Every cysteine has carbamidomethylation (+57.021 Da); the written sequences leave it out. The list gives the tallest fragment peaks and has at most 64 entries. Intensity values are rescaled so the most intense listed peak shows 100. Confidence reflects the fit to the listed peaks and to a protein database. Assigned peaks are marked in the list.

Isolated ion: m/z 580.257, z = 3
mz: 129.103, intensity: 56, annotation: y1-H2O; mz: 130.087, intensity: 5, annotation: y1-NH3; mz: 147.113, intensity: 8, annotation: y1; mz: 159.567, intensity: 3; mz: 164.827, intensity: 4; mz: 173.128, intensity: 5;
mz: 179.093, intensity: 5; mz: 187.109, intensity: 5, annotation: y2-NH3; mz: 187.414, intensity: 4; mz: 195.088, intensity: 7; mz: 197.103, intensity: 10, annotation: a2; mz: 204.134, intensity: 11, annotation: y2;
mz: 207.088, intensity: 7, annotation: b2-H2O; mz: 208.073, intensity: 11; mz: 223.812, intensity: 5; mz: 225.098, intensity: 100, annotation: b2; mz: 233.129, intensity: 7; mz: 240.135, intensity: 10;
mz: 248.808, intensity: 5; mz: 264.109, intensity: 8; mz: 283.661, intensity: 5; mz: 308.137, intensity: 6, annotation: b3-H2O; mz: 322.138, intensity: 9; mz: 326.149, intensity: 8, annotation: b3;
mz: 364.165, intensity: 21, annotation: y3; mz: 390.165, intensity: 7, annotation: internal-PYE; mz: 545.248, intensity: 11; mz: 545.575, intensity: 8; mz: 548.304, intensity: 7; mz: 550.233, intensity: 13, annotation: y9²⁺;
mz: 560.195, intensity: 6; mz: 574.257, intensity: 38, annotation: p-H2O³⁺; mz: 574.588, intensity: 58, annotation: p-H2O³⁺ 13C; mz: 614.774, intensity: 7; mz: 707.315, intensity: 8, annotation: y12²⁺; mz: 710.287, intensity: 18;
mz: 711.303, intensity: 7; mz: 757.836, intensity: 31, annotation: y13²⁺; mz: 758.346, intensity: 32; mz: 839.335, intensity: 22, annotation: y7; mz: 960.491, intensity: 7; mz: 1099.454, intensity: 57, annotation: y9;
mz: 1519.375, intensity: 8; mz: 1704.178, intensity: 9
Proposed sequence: SHTGEKPYECSVCGK, very likely, 95%
Molecular formula: C71H111N21O26S2
Share of listed intensity explained: 69%
Backbone bonds with an ion: 7 of 14
Observed mass: 1737.749 Da
Order not shown by the fragments: S1-H2, G4-K6, P7-Y8, E9-V12

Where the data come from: Organism(s): Homo sapiens. The sample: strain: U2OS; treatment: hydroxyurea; time: 2 h; extract: His10-SUMO-2 conjugate purification (denaturing). Cleaved with trypsin. For these spectra the fragmentation method was HCD.